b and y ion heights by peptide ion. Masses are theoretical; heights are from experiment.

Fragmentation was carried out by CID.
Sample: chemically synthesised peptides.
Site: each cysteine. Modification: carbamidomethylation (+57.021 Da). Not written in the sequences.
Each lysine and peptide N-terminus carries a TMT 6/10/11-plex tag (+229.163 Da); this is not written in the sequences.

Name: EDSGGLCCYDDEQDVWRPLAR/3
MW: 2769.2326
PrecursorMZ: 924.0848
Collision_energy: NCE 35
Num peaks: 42
359.2128 9 b1
399.7403 4 y6^2
449.2745 73 y7^2
456.2929 33 y4
474.2397 31 b2
506.7880 8 y8^2
561.2718 6 b3
570.8173 23 y9^2
612.3940 1 y5
618.2932 6 b4
635.3386 89 y10^2
675.3147 12 b5
692.8521 100 y11^2
750.3655 6 y12^2
788.3987 23 b6
798.4733 3 y6
831.8972 5 y13^2
897.5417 20 y7
911.9125 8 y14^2
948.4294 15 b7
991.9278 7 y15^2
1012.5687 2 y8
1048.4698 4 y16^2
1076.9806 4 y17^2
1105.4913 7 y18^2
1108.4601 9 b8
1140.6272 8 y9
1149.0073 99 y19^2
1157.9807 20 b17^2
1206.5208 20 y20^2
1263.0492 11 b19^2
1269.6698 8 y10
1271.5234 11 b9
1298.5677 51 b20^2
1384.6968 4 y11
1386.5503 45 b10
1499.7238 1 y12
1501.5773 43 b11
1630.6199 12 b12
1758.6785 2 b13
1873.7054 23 b14
1972.7738 2 b15

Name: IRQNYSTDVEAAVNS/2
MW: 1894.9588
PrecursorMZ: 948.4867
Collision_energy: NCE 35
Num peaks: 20
546.8036 1 b7^2
604.3171 39 b8^2
653.8513 5 b9^2
689.3464 1 y7
718.3726 27 b10^2
741.4569 2 b4
753.8911 60 b11^2
789.4097 100 b12^2
838.9439 46 b13^2
895.9653 54 b14^2
904.5202 6 b5
905.4211 2 y9
991.5522 2 b6
1092.6000 2 b7
1207.6268 16 b8
1306.6953 5 b9
1435.7379 5 b10
1506.7750 4 b11
1577.8121 5 b12
1676.8805 2 b13

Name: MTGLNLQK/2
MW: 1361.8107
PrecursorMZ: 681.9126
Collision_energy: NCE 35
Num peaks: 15
361.2107 44 b1
376.2757 50 y1
462.2584 24 b2
501.8109 3 y7^2
504.3343 39 y2
519.2798 25 b3
617.4184 33 y3
632.3639 38 b4
731.4613 54 y4
746.4068 51 b5
844.5453 16 y5
859.4909 41 b6
901.5668 59 y6
987.5494 52 b7
1002.6145 100 y7

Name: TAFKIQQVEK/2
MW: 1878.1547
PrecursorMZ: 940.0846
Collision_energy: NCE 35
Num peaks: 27
331.2179 15 b1
376.2757 68 y1
402.2550 14 b2
487.2976 9 y6^2
505.3183 45 y2
510.3363 3 b5^2
549.3234 14 b3
574.3656 6 b6^2
604.3867 35 y3
638.3949 34 b7^2
665.9266 9 y7^2
687.9291 27 b8^2
732.4453 41 y4
739.4608 29 y8^2
752.4504 31 b9^2
774.9793 66 y9^2
860.5039 87 y5
906.5813 91 b4
973.5880 66 y6
1019.6653 61 b5
1147.7240 41 b6
1275.7825 58 b7
1330.8458 33 y7
1374.8510 57 b8
1477.9143 33 y8
1503.8936 100 b9
1548.9514 25 y9

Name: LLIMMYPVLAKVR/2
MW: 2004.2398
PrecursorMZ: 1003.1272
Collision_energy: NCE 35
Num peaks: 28
343.2543 33 b1
456.3383 66 b2
506.3474 3 y7^2
569.4224 76 b3
587.8791 3 y8^2
631.4453 5 y3
653.3994 1 y9^2
700.4629 81 b4
702.4824 15 y4
718.9196 3 y10^2
775.4616 4 y11^2
815.5665 10 y5
831.5034 100 b5
866.5371 15 b11^2
914.6348 6 y6
916.0714 11 b12^2
994.5667 9 b6
1011.6876 99 y7
1174.7510 82 y8
1190.6879 5 b8
1303.7720 3 b9
1305.7914 67 y9
1374.8091 3 b10
1436.8319 92 y10
1549.9160 43 y11
1663.0000 29 y12
1732.0669 2 b11
1831.1354 6 b12

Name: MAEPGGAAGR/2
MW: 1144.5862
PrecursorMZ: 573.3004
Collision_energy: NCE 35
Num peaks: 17
175.1190 3 y1
303.1775 1 y3
361.2107 20 b1
374.2146 1 y4
431.2361 4 y5
432.2478 21 b2
488.2576 3 y6
561.2904 70 b3
585.3104 100 y7
658.3431 2 b4
714.3529 10 y8
715.3646 5 b5
772.3861 11 b6
785.3900 31 y9
843.4232 15 b7
914.4603 12 b8
971.4818 11 b9

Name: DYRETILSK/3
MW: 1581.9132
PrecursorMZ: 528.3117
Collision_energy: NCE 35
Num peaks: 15
332.6844 6 b3^2
345.1971 37 b1
376.2757 6 y1
397.2057 5 b4^2
447.7296 6 b5^2
463.3078 18 y2
504.2716 7 b6^2
508.2605 2 b2
560.8137 7 b7^2
576.3918 16 y3
604.3297 3 b8^2
619.8690 100 y8^2
689.4759 4 y4
790.5236 3 y5
919.5662 2 y6

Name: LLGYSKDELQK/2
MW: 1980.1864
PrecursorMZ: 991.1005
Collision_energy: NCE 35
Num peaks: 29
343.2543 13 b1
376.2757 15 y1
456.3383 14 b2
504.3343 13 y2
513.3598 11 b3
560.8602 1 b6^2
609.8765 1 y6^2
617.4184 23 y3
618.3737 15 b7^2
653.3926 5 y7^2
676.4232 13 b4
682.8950 5 b8^2
734.9242 5 y8^2
739.4370 7 b9^2
746.4610 73 y4
763.4551 20 b5
803.4662 18 b10^2
819.9770 24 y10^2
861.4879 18 y5
1120.7130 9 b6
1218.7458 12 y6
1235.7400 100 b7
1305.7778 23 y7
1364.7826 25 b8
1468.8412 7 y8
1477.8667 14 b9
1525.8627 37 y9
1605.9252 27 b10
1638.9467 22 y10

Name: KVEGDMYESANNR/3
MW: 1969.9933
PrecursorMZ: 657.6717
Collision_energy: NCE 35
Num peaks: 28
289.1619 1 y2
294.2177 3 b1^2
343.7519 3 b2^2
403.2048 2 y3
408.2732 20 b3^2
436.7839 3 b4^2
474.2419 3 y4
494.2974 100 b5^2
559.8176 19 b6^2
561.2739 21 y5
587.4281 3 b1
641.3493 23 b7^2
643.2593 20 y11^2
690.3165 8 y6
692.7935 2 y12^2
705.8706 25 b8^2
749.3866 12 b9^2
784.9052 3 b10^2
815.5391 2 b3
841.9266 9 b11^2
853.3799 10 y7
872.5605 2 b4
898.9481 4 b12^2
984.4203 29 y8
987.5875 2 b5
1156.4688 9 y10
1285.5114 2 y11
1384.5797 1 y12

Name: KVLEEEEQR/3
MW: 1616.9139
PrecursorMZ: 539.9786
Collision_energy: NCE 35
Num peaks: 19
175.1190 3 y1
294.2177 5 b1^2
303.1775 38 y2
343.7519 8 b2^2
400.2939 8 b3^2
432.2201 7 y3
464.8152 16 b4^2
516.2538 2 y8^2
529.3365 18 b5^2
561.2627 6 y4
587.4281 1 b1
593.8578 39 b6^2
658.3791 100 b7^2
686.4965 1 b2
690.3053 4 y5
722.4084 14 b8^2
819.3479 5 y6
932.4319 4 y7
1031.5004 3 y8

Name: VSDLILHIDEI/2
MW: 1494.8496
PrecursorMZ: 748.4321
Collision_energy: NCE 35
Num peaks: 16
329.2386 2 b1
489.2555 2 y4
504.3080 68 b7^2
531.2976 16 b3
560.8500 33 b8^2
618.3635 65 b9^2
626.3144 19 y5
644.3817 13 b4
682.8848 100 b10^2
739.3985 14 y6
757.4657 25 b5
852.4825 2 y7
870.5498 67 b6
965.5666 6 y8
1007.6087 9 b7
1167.6256 4 y10

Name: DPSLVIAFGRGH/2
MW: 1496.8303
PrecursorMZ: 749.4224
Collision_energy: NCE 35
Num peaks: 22
345.1971 65 b1
369.1993 1 y3
426.2208 3 y4
528.8011 1 y10^2
529.2819 6 b3
573.2892 5 y5
577.3275 3 y11^2
642.3660 15 b4
643.3770 36 b10^2
644.3263 15 y6
671.8876 15 b11^2
757.4104 11 y7
854.5185 17 b6
856.4788 14 y8
925.5556 11 b7
969.5629 4 y9
1056.5948 3 y10
1072.6240 5 b8
1129.6455 2 b9
1153.6477 100 y11
1285.7466 1 b10
1342.7681 13 b11

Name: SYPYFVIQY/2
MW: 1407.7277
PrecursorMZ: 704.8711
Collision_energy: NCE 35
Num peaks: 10
310.1397 22 y2
423.2238 19 y3
480.2656 7 b2
522.2922 4 y4
669.3607 4 y5
740.3817 7 b4
887.4501 29 b5
929.4767 4 y7
986.5185 100 b6
1099.6025 67 b7